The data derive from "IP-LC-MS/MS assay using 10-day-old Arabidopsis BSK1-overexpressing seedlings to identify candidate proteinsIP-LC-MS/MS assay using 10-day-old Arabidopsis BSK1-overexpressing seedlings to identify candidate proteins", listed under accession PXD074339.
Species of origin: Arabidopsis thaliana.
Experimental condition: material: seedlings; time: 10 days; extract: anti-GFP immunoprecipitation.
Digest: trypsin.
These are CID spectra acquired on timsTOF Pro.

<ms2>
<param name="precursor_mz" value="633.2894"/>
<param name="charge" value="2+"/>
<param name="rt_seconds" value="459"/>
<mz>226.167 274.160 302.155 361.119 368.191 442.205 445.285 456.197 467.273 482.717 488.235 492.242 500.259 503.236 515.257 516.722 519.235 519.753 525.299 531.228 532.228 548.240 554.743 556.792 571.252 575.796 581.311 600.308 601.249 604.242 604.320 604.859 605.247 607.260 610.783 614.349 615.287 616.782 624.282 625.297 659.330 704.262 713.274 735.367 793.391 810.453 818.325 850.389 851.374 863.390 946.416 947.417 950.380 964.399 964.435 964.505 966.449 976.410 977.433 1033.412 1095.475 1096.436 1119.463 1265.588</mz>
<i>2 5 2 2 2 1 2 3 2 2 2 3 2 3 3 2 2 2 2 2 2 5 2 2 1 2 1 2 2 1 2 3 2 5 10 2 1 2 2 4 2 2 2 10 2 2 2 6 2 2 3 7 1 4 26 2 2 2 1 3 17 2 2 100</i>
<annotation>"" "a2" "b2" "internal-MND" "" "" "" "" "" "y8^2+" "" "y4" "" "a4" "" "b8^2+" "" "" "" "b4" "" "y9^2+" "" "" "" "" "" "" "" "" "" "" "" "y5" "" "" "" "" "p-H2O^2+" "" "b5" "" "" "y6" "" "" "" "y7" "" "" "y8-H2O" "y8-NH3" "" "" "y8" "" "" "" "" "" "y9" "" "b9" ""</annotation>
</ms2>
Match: [+57.0215]-IMNDKDEESK
ID confidence: fair